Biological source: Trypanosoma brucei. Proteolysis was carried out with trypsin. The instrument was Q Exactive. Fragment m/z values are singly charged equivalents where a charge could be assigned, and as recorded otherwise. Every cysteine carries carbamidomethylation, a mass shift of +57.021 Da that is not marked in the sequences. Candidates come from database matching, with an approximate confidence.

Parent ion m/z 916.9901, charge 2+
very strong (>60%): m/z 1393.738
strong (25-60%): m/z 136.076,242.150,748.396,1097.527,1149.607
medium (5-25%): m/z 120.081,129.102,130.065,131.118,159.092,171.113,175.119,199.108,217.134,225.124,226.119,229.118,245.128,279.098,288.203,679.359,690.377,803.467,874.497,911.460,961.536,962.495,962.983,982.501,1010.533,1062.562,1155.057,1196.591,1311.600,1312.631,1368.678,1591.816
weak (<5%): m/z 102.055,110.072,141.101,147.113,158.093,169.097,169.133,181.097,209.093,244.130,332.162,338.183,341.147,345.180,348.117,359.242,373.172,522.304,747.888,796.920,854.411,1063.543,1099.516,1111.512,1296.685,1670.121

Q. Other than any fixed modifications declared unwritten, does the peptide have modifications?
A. No.

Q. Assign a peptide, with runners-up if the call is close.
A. LQPTPFSTSALSSVELR, secure, 99%

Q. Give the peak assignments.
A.
immonium E: 102.06
immonium F: 120.08
y1-NH3: 158.09
PT-CO internal: 171.11
y1: 175.12
PT-H2O internal: 181.10
PT internal: 199.11
PF-CO internal: 217.13
b2-NH3: 225.12
QP internal: 226.12
VE internal: 229.12
b2: 242.15
PF internal: 245.13
y2: 288.20
PFS internal: 332.16
y6: 690.38
y14²⁺: 747.89
y7: 803.47
y8: 874.50
y9: 961.54
y10: 1062.56
y11: 1149.61
y12: 1296.69
y13: 1393.74
y15: 1591.82

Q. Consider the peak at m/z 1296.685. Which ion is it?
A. Peak at m/z 1296.685, assigned y12: the last 12 residues (FSTSALSSVELR), charge 1+.

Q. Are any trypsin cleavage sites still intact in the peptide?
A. It has none.